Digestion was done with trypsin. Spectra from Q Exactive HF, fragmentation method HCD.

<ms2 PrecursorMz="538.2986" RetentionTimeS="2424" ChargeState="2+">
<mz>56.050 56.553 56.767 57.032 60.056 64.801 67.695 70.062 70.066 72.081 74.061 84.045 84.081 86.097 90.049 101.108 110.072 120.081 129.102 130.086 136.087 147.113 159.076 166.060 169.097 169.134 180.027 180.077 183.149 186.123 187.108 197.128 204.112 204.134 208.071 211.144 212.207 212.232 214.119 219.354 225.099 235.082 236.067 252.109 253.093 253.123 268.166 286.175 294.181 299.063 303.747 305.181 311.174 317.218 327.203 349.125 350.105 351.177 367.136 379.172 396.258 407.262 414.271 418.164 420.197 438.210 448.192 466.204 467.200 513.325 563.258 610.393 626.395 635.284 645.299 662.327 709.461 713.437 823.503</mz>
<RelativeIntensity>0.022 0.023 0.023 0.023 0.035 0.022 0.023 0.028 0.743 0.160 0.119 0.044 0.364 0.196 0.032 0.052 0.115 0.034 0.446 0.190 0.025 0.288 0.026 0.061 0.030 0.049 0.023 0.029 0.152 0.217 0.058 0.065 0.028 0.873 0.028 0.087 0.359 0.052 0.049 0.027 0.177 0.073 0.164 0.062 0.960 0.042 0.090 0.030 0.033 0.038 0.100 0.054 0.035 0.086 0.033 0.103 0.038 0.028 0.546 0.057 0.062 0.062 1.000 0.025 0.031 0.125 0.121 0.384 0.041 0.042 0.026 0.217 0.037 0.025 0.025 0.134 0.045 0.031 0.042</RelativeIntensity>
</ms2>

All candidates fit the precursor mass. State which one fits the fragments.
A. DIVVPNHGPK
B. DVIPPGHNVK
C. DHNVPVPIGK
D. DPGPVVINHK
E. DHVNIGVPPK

The answer is C.

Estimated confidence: confident
Annotated peaks: {"immonium P": 70.066, "immonium V": 72.081, "immonium K-NH3": 84.081, "immonium L/I": 86.097, "immonium K": 101.108, "immonium H": 110.072, "y1-H2O": 129.102, "y1-NH3": 130.086, "y1": 147.113, "int VP-CO": 169.134, "int PI-CO": 183.149, "y2-H2O": 186.123, "y2-NH3": 187.108, "int VP": 197.128, "y2": 204.134, "int PI": 211.144, "int NV": 214.119, "a2": 225.099, "b2-H2O": 235.082, "int HN": 252.109, "b2": 253.093, "int PIG": 268.166, "int PVP": 294.181, "y3": 317.218, "b3-H2O": 349.125, "b3-NH3": 350.105, "int HNV": 351.177, "b3": 367.136, "y4-H2O": 396.258, "int PVPI": 407.262, "y4": 414.271, "a4": 438.210, "b4-H2O": 448.192, "b4": 466.204, "b5": 563.258, "y6": 610.393, "b6-NH3": 645.299, "b6": 662.327, "y7": 709.461, "y8": 823.503}